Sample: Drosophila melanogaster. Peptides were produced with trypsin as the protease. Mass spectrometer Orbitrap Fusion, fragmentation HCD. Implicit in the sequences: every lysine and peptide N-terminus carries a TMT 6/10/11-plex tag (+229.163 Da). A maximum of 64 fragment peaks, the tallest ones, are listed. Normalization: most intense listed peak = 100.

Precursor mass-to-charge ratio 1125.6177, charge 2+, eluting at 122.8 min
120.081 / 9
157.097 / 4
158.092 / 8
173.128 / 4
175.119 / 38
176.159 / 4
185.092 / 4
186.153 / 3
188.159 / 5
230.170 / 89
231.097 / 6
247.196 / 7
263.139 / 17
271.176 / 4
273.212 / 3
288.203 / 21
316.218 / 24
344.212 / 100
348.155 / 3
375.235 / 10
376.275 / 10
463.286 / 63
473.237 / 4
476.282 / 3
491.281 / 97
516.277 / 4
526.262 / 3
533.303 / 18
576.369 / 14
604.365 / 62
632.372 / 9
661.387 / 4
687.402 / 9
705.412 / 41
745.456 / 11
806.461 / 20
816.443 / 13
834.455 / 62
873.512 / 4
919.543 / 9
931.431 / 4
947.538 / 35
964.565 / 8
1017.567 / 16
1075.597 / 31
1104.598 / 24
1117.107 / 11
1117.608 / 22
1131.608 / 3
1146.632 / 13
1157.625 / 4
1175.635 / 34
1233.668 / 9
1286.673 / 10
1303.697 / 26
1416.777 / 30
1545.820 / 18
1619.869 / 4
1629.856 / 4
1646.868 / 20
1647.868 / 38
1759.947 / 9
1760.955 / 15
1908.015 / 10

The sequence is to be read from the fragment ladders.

The precursor has m/z 1125.6177 and charge 2+, which gives a neutral mass of 2249.221 Da.

y ladder (C-terminus first), start = water + proton (19.018):
y1 175.119: +156.101 = R
y2 288.203: +113.084 = L/I
y3 375.235: +87.032 = S
y4 476.282: +101.047 = T
y5 533.303: +57.021 = G
y6 632.372: +99.069 = V
y7 745.456: +113.084 = L/I
y8 873.512: +128.056 = Q
y10 1017.567: +144.055 = a mass that would fit G + S
y11 1104.598: +87.031 = S
y12 1175.635: +71.037 = A
y13 1303.697: +128.062 = Q
y14 1416.777: +113.080 = L/I
y15 1545.820: +129.043 = E
y16 1646.868: +101.048 = T
y17 1759.947: +113.079 = L/I
Interval from the last y ion to the full peptide (MH+): 490.28 = a mass that would fit F + N, after taking off the terminal +229.16

b series, reading in from the N-terminus, initial value a proton (1.007):
b1 344.212: +343.205 = N with the terminal +229.16
b2 491.281: +147.069 = F
b3 604.365: +113.084 = L/I
b4 705.412: +101.047 = T
b5 834.455: +129.043 = E
b6 947.538: +113.083 = L/I
b7 1075.597: +128.059 = Q
b8 1146.632: +71.035 = A
b9 1233.668: +87.036 = S

Together the steps give NFLTELQAS(144.055 Da)QLVGTSLR, with each open stretch written as its mass. Any L could be I.

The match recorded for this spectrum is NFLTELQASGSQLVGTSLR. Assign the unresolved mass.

GS accounts for the 144.055 gap (calc. 144.053).
Total: 2249.222 Da calculated, 2249.221 Da from the precursor.

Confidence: very high, 99%
Labelled peaks:
b1	344.212
b2	491.281
tag ion	230.170
a2	463.286
b5	834.455
b3	604.365
b4	705.412
y16 isotope	1647.868
y1	175.119
b6	947.538
y12	1175.635
b7	1075.597
y14	1416.777
y13	1303.697
y11	1104.598
a1	316.218
precursor-NH3++ isotope	1117.608
y2	288.203
y16	1646.868
a5	806.461
y15	1545.820
y5	533.303
y10	1017.567
y17 isotope	1760.955
a3	576.369
b5-H2O	816.443
b8	1146.632
precursor-NH3++	1117.107
y7	745.456
y13-NH3	1286.673
y3	375.235
b4-H2O	687.402
y6	632.372
a6	919.543
Imm-F	120.081
y17	1759.947
b9	1233.668
y1-NH3	158.092
internal TE	231.097
y5-NH3	516.277
y2-NH3	271.176
y12-H2O	1157.625
y8	873.512
internal VG	157.097
y4	476.282